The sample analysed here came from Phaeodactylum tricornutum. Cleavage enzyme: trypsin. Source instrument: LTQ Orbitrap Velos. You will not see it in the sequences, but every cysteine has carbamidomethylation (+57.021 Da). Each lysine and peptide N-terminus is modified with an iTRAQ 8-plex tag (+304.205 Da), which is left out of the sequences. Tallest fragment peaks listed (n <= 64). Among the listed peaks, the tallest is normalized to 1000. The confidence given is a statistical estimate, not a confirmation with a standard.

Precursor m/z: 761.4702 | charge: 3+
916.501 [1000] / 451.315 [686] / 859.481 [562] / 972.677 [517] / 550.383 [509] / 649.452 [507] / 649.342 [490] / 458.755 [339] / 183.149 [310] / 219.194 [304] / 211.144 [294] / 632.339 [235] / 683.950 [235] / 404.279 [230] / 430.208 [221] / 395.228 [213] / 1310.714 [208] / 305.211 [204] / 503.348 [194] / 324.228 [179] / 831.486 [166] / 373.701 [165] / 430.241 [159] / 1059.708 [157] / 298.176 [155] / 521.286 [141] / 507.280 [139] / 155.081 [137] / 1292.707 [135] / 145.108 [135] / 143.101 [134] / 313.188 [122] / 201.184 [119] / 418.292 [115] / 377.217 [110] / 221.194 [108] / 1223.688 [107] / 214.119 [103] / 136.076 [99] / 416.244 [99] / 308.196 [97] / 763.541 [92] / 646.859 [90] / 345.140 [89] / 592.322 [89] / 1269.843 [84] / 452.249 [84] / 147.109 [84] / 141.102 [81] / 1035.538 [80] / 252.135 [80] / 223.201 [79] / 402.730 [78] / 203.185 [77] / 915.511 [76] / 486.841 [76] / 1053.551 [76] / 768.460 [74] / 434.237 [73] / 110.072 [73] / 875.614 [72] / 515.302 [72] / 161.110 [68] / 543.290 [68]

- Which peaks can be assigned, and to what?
  y1 451.315
y2 550.383
y3 649.452
y5 875.614
y6 972.677
y6²⁺ 486.841
y7 1059.708
y9 1269.843
y10²⁺ 683.950
b2 521.286
b3 592.322
b4 649.342
b6 859.481
b7 916.501
b10 1223.688
b11 1310.714
b11-H2O 1292.707
a6 831.486
internal GP 155.081
internal PI-CO 183.149
internal PI 211.144
internal GPP 252.135
internal PLS 298.176
internal PPL 308.196
internal PII 324.228
internal PPLS 395.228
whole tag 305.211

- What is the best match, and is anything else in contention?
  1) TDAGPIGPPLSPIIVVK (0.99)

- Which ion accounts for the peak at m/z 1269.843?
  m/z 1269.843 is due to y9, that is, the last 9 residues (PLSPIIVVK), charge 1+.

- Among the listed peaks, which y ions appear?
  y1, y2, y3, y5, y6, y7, y9 and y10.